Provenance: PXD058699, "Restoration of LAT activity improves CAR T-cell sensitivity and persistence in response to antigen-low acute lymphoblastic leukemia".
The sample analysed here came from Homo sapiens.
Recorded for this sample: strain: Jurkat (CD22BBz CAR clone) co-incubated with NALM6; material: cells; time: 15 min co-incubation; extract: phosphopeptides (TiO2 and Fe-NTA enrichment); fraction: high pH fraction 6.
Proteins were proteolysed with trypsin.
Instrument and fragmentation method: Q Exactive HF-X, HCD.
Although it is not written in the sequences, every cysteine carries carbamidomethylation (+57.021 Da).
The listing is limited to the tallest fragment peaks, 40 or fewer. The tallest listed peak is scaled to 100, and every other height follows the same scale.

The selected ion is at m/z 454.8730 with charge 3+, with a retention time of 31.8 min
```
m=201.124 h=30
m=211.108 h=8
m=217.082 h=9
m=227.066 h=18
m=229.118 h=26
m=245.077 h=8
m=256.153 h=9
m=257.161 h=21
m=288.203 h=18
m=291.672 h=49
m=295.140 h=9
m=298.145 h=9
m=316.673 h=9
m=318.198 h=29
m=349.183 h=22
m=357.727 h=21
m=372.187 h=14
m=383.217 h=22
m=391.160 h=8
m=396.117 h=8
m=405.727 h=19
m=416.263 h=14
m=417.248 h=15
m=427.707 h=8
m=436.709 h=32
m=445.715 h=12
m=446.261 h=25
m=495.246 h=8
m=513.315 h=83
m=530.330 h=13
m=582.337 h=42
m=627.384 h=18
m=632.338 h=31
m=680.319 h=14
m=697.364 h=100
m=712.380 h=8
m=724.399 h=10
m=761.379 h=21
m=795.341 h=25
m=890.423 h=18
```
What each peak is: 318.20 -> y2 +HR[Label:13C(6)], 446.26 -> y3 +Q, 632.34 -> y4 +W, 316.67 -> y4²⁺, 761.38 -> y5 +E, 890.42 -> y6 +E, 445.72 -> y6²⁺, 495.25 -> y7²⁺ +V, 245.08 -> b2 +ED, 372.19 -> y5-H2O²⁺, 436.71 -> y6-H2O²⁺, 227.07 -> b2-H2O, 217.08 -> a2
Top candidate: EDEVEEWQHR[Label:13C(6)], 99%
Modifications: a heavy SILAC label on R10
Calculated mass: 1361.5943 Da
Intensity explained: 27%
Bond coverage: 7 of 9
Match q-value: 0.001
Protein match: Ezrin (EZR, P15311)
Location: 439-448